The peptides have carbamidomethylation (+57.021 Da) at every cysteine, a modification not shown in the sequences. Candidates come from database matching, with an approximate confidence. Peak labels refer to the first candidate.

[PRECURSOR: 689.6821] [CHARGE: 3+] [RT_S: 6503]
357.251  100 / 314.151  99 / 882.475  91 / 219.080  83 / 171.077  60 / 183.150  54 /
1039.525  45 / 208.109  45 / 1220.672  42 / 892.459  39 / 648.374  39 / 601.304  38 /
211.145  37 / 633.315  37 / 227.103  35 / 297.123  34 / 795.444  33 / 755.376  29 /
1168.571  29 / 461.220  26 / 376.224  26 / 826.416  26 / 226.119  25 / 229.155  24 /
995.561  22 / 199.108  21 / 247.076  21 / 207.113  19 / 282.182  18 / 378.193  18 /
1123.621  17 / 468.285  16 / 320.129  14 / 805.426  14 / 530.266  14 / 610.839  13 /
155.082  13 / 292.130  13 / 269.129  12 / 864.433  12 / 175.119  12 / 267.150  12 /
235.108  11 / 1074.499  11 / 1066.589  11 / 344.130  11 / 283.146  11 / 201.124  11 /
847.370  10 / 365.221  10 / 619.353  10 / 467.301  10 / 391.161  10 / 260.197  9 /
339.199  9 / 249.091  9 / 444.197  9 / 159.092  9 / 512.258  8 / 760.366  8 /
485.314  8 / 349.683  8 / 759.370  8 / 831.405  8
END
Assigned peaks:
219.080: a2
226.119: int. APG
247.076: b2
260.197: y2
282.182: int. PIA
320.129: int. ATM(ox)
344.130: b3
357.251: y3
467.301: y4-H2O
468.285: y4-NH3
485.314: y4
530.266: int. PIATM(ox)
601.304: int. PIATM(ox)A
610.839: y11²⁺
648.374: y5
795.444: y6
847.370: b8
882.475: y7
995.561: y8
1066.589: y9
1123.621: y10
1220.672: y11
Putative peptide: DMPIATM(ox)APGALSFYQPLK (98%)
Chemical formula: C94H147N21O27S2
Precursor error: +1.4 ppm
Matched intensity: 41%
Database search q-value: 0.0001
Residues the ladder does not order: D1-M2, I4-A8, L18-K19

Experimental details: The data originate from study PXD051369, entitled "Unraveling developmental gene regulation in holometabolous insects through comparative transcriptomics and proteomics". The sample originates from Bombyx mori. Sample details: material: whole animal; time: pupa, day 3 post-pupation; stage: pupa. Cleavage enzyme: trypsin. The mass spectrometer used was Orbitrap Exploris 480, with HCD as the fragmentation method.